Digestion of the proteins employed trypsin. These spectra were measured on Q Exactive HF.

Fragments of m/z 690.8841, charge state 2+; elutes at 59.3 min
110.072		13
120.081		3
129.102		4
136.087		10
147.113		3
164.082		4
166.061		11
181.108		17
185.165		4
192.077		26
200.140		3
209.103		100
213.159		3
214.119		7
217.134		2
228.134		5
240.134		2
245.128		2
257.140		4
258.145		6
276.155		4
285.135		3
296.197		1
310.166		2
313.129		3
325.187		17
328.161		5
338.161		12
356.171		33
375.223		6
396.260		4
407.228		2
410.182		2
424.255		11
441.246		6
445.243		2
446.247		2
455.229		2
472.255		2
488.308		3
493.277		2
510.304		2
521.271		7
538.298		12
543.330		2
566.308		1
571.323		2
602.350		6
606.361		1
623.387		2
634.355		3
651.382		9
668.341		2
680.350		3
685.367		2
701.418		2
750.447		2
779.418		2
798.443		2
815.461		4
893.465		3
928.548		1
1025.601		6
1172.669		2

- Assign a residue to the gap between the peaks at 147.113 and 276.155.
  Gap: 129.042 | Match: glutamate (E) | Residue mass: 129.043

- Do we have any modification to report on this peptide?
  None.

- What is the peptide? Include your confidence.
  AHFPINVNIVEK (confidence 99%)

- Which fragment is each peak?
  b2+ 209.103, b3+ 356.171, internal PIN 325.187, a2+ 181.108, imm. H 110.072, b3-H2O+ 338.161, internal PINVN 538.298, internal PINV 424.255, internal PINVNI 651.382, internal NV 214.119, y2-H2O+ 258.145, y9+ 1025.601, y5+ 602.350, internal INVN 441.246, y3+ 375.223, internal NVN 328.161, internal IN 228.134, y2+ 276.155, internal IV-CO 185.165, y7+ 815.461, y1-H2O+ 129.102, internal HF-CO 257.140, internal HF 285.135, b6+ 680.350, y1+ 147.113, b8+ 893.465, y4+ 488.308, internal IN-CO 200.140, imm. F 120.081, internal IV 213.159, internal FPIN 472.255, b7+ 779.418, y6+ 701.418, internal FP 245.128, internal FP-CO 217.134, y10+ 1172.669, y8+ 928.548, b5+ 566.308

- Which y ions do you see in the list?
  y1, y2, y3, y4, y5, y6, y7, y8, y9 and y10.